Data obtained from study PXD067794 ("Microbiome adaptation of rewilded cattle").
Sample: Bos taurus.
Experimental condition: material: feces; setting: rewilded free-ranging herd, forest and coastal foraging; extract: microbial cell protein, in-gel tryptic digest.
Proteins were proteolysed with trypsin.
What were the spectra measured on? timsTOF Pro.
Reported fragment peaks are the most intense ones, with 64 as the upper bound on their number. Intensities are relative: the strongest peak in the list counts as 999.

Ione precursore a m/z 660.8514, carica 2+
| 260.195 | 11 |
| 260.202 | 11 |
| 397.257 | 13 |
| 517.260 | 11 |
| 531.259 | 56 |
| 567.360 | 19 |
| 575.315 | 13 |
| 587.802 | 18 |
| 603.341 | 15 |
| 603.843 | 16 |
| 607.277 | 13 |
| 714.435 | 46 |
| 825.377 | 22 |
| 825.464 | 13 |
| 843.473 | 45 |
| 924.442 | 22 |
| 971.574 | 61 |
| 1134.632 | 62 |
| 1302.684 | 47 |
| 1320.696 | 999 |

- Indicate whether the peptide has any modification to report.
  No modification to report.

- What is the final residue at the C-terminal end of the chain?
  Lysine [K].

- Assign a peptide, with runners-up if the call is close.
  DAYKEFAVHLK
How sure: 0.99

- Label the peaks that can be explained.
  1320.696: p
1134.632: y9
971.574: y8
531.259: b9^2
714.435: y6
843.473: y7
825.377: b7
924.442: b8
567.360: y5
587.802: b10^2
603.843: y10^2 iso1
603.341: y10^2
825.464: y7-H2O
607.277: b5
397.257: y3
260.195: y2

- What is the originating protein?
  Mucin-2 (MUC2, F2FB40), residues 103 to 113 (shared; other genes: 1).

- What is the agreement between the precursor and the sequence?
  Using the theoretical m/z of 660.8510, one obtains an error of +0.7 ppm.